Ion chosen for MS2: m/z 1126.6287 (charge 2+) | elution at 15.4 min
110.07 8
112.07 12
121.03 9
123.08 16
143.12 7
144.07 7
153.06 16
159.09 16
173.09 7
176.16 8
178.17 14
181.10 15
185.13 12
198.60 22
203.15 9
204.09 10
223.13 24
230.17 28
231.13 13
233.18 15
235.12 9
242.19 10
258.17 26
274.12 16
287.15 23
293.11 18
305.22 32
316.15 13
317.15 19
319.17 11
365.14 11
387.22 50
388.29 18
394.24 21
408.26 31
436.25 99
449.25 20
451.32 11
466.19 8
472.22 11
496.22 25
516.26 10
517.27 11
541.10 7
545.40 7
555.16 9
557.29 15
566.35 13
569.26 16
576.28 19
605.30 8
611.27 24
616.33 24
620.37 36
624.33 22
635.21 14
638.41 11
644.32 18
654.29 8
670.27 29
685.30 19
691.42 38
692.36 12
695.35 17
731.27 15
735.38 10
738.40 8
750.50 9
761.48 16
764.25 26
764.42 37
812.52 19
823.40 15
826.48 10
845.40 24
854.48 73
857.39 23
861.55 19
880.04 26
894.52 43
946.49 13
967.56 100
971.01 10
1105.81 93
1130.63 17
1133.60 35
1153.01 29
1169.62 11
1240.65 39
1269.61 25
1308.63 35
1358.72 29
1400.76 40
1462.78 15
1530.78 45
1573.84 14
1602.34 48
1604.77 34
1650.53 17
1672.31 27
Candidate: (tmtpro)-MLAAYLYEVSQLK(tmtpro)D
Reliability: 99%
Also possible: none in contention
Mods: a TMTpro tag on the N-terminus and a TMTpro tag on K13
Calculated mass: 2251.2419 Da
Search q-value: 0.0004
Protein match: Cytosolic non-specific dipeptidase (CNDP2, Q96KP4)
Residues: 462-475
Organism: Homo sapiens
Precursor neutral mass: 2251.243 Da
Order not shown by the fragments: L2-A3, E8-V9, S10-Q11, K13-D14
Ions assigned: 566.35 [y2] | 894.52 [y5] | 436.25 [b1] | 620.37 [b3] | 691.42 [b4] | 854.48 [b5] | 967.56 [b6] | 1130.63 [b7] | 1358.72 [b9] | 1573.84 [b11] | 408.26 [a1] | 826.48 [a5] | 316.15 [int. EVS] | 569.26 [int. YLYE] | 761.48 [int. SQLK(tmtpro)] | 305.22 [cleaved tag]

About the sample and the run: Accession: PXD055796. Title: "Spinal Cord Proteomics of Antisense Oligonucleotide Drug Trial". This one is from Homo sapiens. Sample details: run type: fraction series; material: spinal cord tissue; extract: high-pH reversed-phase peptide fraction; fraction: 28. Protein cleavage by trypsin. Spectra were acquired by HCD fragmentation; the instrument was Orbitrap Astral.